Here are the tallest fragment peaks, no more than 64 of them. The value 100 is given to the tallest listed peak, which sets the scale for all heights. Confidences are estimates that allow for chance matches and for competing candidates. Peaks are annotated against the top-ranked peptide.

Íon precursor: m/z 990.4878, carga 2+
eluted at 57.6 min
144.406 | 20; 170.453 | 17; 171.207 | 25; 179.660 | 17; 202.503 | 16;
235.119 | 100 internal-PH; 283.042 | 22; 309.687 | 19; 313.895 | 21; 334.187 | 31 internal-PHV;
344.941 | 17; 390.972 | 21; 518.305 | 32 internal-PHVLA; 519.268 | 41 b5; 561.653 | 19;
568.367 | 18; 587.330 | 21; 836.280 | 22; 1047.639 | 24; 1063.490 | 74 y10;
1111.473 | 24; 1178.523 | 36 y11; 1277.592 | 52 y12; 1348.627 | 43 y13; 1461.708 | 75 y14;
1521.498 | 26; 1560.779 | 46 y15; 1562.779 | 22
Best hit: GQPHVLAVDLGC(cam)GTGQNTR (prob. 0.90)
Modifications: carbamidomethylation on C12
Elemental formula: C81H134N28O28S
Mass error: -1.6 ppm
Share of listed intensity explained: 59%
Bond coverage: 6 of 18
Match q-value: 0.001
Source protein: Zgc:162396 (zgc:162396, A0A671VYS5)
Position in protein: 39-57
Organism: Sparus aurata
Order not fixed by the main ion series: G1-H4, L10-R19

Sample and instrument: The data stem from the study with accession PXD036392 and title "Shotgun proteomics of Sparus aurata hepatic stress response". Species: Sparus aurata. Experimental condition: material: liver; trial: net handling; time: 45 days. The peptides come from proteins digested with trypsin. The spectra were recorded on Q Exactive.